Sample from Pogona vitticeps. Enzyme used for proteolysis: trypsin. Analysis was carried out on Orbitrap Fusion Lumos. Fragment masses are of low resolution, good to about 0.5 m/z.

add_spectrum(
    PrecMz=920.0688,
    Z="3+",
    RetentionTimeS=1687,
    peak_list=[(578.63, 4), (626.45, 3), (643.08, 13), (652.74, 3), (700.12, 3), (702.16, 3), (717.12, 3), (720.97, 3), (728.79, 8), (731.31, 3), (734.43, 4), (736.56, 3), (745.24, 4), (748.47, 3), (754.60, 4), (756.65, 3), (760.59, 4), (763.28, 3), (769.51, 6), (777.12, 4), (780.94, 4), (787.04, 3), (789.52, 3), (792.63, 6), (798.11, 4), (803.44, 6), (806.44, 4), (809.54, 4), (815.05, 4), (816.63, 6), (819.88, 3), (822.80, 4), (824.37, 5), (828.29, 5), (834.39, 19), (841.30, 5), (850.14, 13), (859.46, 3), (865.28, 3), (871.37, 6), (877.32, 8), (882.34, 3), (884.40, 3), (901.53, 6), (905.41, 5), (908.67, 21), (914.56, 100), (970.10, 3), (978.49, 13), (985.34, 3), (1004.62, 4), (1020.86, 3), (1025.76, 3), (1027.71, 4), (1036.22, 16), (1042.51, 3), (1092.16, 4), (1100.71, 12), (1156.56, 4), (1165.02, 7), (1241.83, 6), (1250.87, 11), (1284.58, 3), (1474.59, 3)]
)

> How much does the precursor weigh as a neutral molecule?
(m/z − 1.00728) × 3 = 2757.185 Da.

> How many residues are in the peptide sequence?
24 residues long.

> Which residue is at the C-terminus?
The residue is arginine (R).

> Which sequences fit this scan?
EEGNEEDKENQGDEAQGQQPSQRR
Match confidence: 99%
Alternative assignments: -

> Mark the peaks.
- y13(2+) or b13-H2O(2+), 728.79
- y22(3+), 834.39
- y15(2+), 850.14
- y23(3+), 877.32
- y16(2+), 914.56
- y17(2+), 978.49
- y18(2+), 1036.22
- y19(2+), 1100.71
- y20(2+), 1165.02
- y22(2+), 1250.87
- b13, 1474.59

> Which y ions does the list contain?
y15, y16, y17, y18, y19, y20, y22 and y23.